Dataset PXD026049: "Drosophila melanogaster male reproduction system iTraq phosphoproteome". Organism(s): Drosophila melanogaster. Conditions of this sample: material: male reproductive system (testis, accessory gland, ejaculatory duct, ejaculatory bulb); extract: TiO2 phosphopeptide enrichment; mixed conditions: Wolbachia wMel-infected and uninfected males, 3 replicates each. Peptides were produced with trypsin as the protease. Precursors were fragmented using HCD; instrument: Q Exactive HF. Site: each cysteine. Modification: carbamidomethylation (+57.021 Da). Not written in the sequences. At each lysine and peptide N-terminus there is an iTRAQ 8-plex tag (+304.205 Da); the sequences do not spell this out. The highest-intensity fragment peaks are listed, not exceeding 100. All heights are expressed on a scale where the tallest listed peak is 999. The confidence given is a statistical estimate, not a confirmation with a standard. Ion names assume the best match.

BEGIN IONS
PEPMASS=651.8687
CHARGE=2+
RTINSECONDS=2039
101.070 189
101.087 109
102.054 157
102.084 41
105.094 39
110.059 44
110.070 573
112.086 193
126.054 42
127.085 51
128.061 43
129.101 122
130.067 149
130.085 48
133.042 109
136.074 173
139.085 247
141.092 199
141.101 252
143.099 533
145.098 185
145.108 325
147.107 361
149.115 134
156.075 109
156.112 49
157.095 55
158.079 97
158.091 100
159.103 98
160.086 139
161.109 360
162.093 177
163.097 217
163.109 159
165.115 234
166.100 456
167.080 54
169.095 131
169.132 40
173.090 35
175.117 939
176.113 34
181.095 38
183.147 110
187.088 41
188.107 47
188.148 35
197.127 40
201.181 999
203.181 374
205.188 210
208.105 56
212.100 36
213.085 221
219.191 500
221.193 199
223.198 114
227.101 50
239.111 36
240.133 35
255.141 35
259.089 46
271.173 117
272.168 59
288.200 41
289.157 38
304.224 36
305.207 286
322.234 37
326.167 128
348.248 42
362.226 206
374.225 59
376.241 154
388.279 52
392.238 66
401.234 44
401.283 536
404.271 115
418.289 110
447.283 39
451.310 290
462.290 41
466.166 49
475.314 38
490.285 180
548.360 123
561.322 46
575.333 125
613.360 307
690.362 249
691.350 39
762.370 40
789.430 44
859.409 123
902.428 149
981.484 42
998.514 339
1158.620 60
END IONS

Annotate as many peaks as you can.
y1 +R 175.12 | y2 +L 288.20 | y3 +L 401.28 | y5 +PD 613.36 | b1 +G 362.23 | b2 +Q 490.29 | b3 +A 561.32 | b4 +E 690.36 | y1-NH3 158.09 | y2-NH3 271.17 | a2 462.29 | Q immonium 101.07 | E immonium 102.05 | R-NH3 immonium 112.09 | tag ion 305.21

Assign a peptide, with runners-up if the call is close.
GQAEPDLLR (near certain)

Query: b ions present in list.
b1, b2, b3 and b4.

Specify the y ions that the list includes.
y1, y2, y3 and y5.

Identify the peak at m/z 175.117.
m/z: 175.117 | Ion: y1 | Description: the last residue (R), charge 1+

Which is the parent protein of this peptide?
GH06435p (Dmel\CG5089, Q8T0U2), residues 137 to 145.